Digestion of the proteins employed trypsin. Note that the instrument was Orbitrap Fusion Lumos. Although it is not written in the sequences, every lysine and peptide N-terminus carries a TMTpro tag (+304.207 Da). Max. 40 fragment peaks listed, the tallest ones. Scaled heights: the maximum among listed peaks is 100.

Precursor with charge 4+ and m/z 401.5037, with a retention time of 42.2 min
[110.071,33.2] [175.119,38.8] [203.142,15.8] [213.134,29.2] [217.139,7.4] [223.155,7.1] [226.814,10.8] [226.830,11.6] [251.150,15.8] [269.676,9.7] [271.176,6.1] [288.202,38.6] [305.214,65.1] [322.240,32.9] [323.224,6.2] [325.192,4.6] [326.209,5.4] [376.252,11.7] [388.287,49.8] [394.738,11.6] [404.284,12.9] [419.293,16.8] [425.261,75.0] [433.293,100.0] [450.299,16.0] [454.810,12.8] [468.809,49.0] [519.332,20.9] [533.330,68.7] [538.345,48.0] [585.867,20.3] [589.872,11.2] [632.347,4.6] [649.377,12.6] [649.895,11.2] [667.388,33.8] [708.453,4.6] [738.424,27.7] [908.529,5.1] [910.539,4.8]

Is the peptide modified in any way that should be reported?
No, none.

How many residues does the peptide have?
8 residues in total.

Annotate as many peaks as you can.
m/z 110.071: imm(H)
m/z 175.119: y1
m/z 213.134: y3++
m/z 223.155: LH-CO internal
m/z 251.150: LH internal
m/z 269.676: y4++
m/z 271.176: y2-NH3
m/z 288.202: y2
m/z 305.214: intact tag
m/z 325.192: y5-H2O++
m/z 425.261: y3
m/z 433.293: b2++
m/z 468.809: b3++
m/z 533.330: b4++
m/z 538.345: y4
m/z 585.867: y7++
m/z 589.872: b5++
m/z 649.377: y5-H2O
m/z 667.388: y5
m/z 738.424: y6

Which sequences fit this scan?
QKAELHLR
Confidence: 99%